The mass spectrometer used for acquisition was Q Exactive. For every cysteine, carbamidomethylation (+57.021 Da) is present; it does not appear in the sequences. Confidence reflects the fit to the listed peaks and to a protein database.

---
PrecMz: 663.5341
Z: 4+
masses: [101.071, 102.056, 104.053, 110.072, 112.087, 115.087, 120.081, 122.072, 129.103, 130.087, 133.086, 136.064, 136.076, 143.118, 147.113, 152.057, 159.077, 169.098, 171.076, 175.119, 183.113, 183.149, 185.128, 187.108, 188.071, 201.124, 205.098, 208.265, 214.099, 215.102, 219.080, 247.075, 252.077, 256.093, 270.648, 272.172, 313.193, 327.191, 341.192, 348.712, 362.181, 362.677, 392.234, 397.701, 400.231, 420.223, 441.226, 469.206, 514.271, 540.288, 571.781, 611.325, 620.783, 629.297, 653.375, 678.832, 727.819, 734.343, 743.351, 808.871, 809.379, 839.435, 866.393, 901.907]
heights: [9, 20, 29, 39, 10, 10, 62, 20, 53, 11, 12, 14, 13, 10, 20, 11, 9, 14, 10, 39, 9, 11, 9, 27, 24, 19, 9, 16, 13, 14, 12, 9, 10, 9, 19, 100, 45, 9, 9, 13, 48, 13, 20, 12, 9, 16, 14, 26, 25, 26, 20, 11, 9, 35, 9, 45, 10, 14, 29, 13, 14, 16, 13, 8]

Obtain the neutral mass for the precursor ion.
It comes to 2650.107 Da, via (m/z − 1.00728) × 4.

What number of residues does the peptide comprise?
The peptide has 22 residues.

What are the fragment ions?
175.119: y1, 272.172: y2, 362.181: y5^2+, 441.226: y7^2+, 620.783: y10^2+, 727.819: y12^2+, 400.231: b3, 469.206: b8^2+, 341.192: y3-H3PO4, 313.193: y5-H3PO4^2+, 392.234: y7-H3PO4^2+, 514.271: y9-H3PO4^2+, 571.781: y10-H3PO4^2+, 629.297: y11-H3PO4^2+, 678.832: y12-H3PO4^2+, 743.351: y13-H3PO4^2+, 808.871: y14-H3PO4^2+, 866.393: y15-H3PO4^2+, 901.907: y16-H3PO4^2+, 540.288: b5-H3PO4, 270.648: b5-H3PO4^2+, 653.375: b6-H3PO4, 734.343: b6-NH3, 327.191: b6-H3PO4^2+, 839.435: b8-H3PO4, 420.223: b8-H3PO4^2+, 159.077: internal-GT, 185.128: internal-AI, 187.108: internal-VD-CO, 215.102: internal-VD, 219.080: internal-DM-CO, 247.075: internal-DM, 102.056: E immonium, 104.053: M immonium, 112.087: R-NH3 immonium, 362.677: y5^2+ isotope, 809.379: y14-H3PO4^2+ isotope

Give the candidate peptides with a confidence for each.
KRDS(+79.97)AIADMEVDDEDGTRKS(+79.97)PR
ID confidence: 0.95

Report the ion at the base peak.
Identity of m/z 272.172: y2 - the last 2 residues (PR), charge 1+.

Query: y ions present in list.
y1, y2, y5, y7, y10 and y12.

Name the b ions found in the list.
b3 and b8.

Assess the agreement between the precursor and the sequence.
The m/z calculates to 663.5347, so the error is -0.8 ppm.